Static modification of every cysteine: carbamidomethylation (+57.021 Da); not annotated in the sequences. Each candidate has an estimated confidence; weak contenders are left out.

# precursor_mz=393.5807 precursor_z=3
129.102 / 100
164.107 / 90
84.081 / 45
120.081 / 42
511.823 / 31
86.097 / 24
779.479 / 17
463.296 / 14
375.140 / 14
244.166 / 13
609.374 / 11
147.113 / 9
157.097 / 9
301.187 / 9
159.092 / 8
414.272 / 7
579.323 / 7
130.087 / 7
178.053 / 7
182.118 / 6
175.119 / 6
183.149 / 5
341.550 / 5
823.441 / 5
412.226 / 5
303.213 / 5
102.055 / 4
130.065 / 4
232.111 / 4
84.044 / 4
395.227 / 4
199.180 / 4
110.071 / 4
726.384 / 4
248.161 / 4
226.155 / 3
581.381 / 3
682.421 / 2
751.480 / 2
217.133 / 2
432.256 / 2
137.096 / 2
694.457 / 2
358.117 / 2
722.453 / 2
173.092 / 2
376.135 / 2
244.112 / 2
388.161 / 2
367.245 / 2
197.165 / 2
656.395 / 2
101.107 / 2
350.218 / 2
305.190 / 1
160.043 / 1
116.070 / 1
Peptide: GVPLRLELGPK, almost certain
Calculated mass: 1177.7183 Da
Precursor mass error: +1.7 ppm
Intensity explained: 53%
Backbone bonds with an ion: 7 of 10
Measured neutral mass: 1177.720 Da
What each peak is: a_2 = 129.102 | imm K-NH3 = 84.081 | y_9++ = 511.823 | imm L/I = 86.097 | y_8++ = 463.296 | y_2 = 244.166 | internal PLRLE = 609.374 | y_1 = 147.113 | b_2 = 157.097 | y_3 = 301.187 | y_4 = 414.272 | y_1-NH3 = 130.087 | y_9+++ = 341.550 | imm E = 102.055 | imm E-H2O = 84.044 | a_3 = 226.155 | internal PLRLEL = 722.453 | internal PLR = 367.245 | y_6 = 656.395 | imm K = 101.107

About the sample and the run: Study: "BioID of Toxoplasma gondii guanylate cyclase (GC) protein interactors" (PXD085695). The sample comes from Toxoplasma gondii RH. Protease for the digest: trypsin. Recorded on Q Exactive.